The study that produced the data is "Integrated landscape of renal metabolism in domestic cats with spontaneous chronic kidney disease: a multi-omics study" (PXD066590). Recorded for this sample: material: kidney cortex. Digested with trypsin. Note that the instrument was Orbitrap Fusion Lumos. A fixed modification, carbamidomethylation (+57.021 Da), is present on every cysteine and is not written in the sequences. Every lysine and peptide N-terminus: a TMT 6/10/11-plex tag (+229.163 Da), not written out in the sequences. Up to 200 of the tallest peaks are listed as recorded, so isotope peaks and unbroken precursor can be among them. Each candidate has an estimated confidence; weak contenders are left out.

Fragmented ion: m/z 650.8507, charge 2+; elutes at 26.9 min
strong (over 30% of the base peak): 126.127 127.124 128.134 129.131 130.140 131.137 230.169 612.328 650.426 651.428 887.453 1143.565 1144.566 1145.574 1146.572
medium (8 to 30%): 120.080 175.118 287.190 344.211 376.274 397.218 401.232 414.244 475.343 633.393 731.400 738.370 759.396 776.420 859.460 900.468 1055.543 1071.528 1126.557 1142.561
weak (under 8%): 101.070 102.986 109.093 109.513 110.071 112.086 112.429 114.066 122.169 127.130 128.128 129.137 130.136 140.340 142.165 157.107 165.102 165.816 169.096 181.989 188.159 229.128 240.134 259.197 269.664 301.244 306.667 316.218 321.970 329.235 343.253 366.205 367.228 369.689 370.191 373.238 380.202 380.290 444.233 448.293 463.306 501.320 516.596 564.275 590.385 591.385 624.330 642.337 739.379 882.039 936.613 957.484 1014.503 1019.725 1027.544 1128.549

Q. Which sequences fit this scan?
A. GGGPGGFQPAAR (99%)

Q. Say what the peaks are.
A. 175.118 = y1, 414.244 = y4, 900.468 = y9, 957.484 = y10, 1014.503 = y11, 287.190 = b1, 344.211 = b2, 401.232 = b3, 612.328 = b6, 759.396 = b7, 887.453 = b8, 1055.543 = b10, 157.107 = y1-H2O, 229.128 = y2-NH3, 397.218 = y4-NH3, 259.197 = a1, 316.218 = a2, 373.238 = a3, 731.400 = a7, 859.460 = a8, 1027.544 = a10, 642.337 = p-NH3++, 240.134 = internal-PAA, 101.070 = Imm-Q, 112.086 = Imm-R-NH3, 120.080 = Imm-F, 230.169 = intact tag, 126.127 = reporter, 127.124 = reporter, 127.130 = reporter, 128.128 = reporter, 128.134 = reporter, 129.131 = reporter, 129.137 = reporter, 130.136 = reporter, 130.140 = reporter, 131.137 = reporter

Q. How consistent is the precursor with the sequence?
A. Error in ppm: -1.4 (calculated m/z 650.8516).

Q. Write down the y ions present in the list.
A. y1, y4, y9, y10 and y11.

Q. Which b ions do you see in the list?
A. b1, b2, b3, b6, b7, b8 and b10.